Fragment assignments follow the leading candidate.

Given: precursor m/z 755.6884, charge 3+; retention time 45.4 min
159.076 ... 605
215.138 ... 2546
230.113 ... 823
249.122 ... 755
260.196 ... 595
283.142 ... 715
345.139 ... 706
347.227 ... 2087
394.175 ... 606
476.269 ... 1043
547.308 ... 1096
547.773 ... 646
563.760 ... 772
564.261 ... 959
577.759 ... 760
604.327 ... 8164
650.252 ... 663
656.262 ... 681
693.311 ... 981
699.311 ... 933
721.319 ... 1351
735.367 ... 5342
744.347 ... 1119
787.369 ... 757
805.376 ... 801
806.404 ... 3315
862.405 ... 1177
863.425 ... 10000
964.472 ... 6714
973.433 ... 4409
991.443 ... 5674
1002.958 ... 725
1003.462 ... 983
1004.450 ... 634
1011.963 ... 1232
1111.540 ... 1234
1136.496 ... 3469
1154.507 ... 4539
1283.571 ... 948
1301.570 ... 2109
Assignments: {"260.196": "y2", "347.227": "y3", "476.269": "y4", "547.308": "y5", "604.327": "y6", "735.367": "y7", "806.404": "y8", "863.425": "y9", "964.472": "y10", "1111.540": "y11", "1011.963": "y18^2", "805.376": "b6", "862.405": "b7", "991.443": "b8", "1154.507": "b9", "577.759": "b9^2", "1301.570": "b10", "1002.958": "y18-H2O^2", "787.369": "b6-H2O", "973.433": "b8-H2O", "1136.496": "b9-H2O", "1283.571": "b10-H2O", "721.319": "b12-H2O^2", "215.138": "a2", "159.076": "int(TG)", "230.113": "int(TGA)", "249.122": "int(FT)", "345.139": "int(GAES)", "1003.462": "y18-H2O^2+i"}
Top candidate: ELQDRYGEYFTGAMGAESIK (99%)
PTMs: none; Error: +0.6 ppm; Bonds covered: 14 of 19; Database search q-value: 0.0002; Protein: DNA-directed RNA polymerase subunit beta' (rpoC, A0QS66); Protein positions: 243-262; Organism: Mycolicibacterium smegmatis

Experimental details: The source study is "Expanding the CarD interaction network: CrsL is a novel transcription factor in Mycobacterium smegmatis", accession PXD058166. Biological source: Mycolicibacterium smegmatis. Sample conditions: material: cells; genotype: CarD-FLAG; treatment: anhydrotetracycline induction; dose: 1 ng/mL anhydrotetracycline; time: exponential phase (6 h); medium: Middlebrook 7H9 with 0.2% glycerol and 0.05% Tween 80; extract: anti-FLAG immunoprecipitation eluate. The proteins underwent trypsin digestion. Instrument = Orbitrap Fusion Lumos; fragmentation = HCD.